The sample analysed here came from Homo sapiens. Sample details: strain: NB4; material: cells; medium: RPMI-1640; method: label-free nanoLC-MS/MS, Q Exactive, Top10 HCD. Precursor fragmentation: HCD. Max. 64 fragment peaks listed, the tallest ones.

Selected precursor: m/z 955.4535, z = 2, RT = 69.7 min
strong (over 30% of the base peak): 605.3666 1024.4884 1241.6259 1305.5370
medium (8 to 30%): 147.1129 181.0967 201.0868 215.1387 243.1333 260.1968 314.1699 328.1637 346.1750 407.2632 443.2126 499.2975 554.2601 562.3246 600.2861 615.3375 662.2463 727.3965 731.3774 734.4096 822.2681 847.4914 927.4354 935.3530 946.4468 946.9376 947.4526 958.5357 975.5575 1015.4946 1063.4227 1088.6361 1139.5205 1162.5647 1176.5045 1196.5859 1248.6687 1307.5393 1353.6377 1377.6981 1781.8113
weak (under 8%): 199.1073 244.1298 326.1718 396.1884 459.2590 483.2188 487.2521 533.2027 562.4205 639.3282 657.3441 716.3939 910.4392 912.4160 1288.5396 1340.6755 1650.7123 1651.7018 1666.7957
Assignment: KDC(+57.02)EEC(+57.02)IQLEPTFIK
Match confidence: almost certain, 99%
Also possible: -
PTMs: carbamidomethylation on C3 and carbamidomethylation on C6
Molecular formula: C82H132N20O28S2
Calculated mass: 1908.8961 Da
Share of listed intensity explained: 52%
Bonds covered: 12 of 14
Protein: Stress-induced-phosphoprotein 1 (STIP1, P31948)
Measured neutral mass: 1908.892 Da
Labelled peaks: 147.1129 = y1 | 181.0967 = int PT-H2O | 199.1073 = int PT | 215.1387 = int LE-CO | 243.1333 = int LE | 244.1298 = b2 | 260.1968 = y2 | 328.1637 = int PTF-H2O | 346.1750 = int PTF | 407.2632 = y3 | 459.2590 = int PTFI | 533.2027 = b4 | 605.3666 = y5 | 662.2463 = b5 | 716.3939 = y6-H2O | 734.4096 = y6 | 822.2681 = b6 | 847.4914 = y7 | 935.3530 = b7 | 946.4468 = precursor-H2O²⁺ | 946.9376 = precursor-NH3²⁺ | 975.5575 = y8 | 1063.4227 = b8 | 1088.6361 = y9 | 1176.5045 = b9 | 1248.6687 = y10 | 1305.5370 = b10 | 1377.6981 = y11 | 1650.7123 = b13 | 1651.7018 = b13 iso1 | 1666.7957 = y13 | 1781.8113 = y14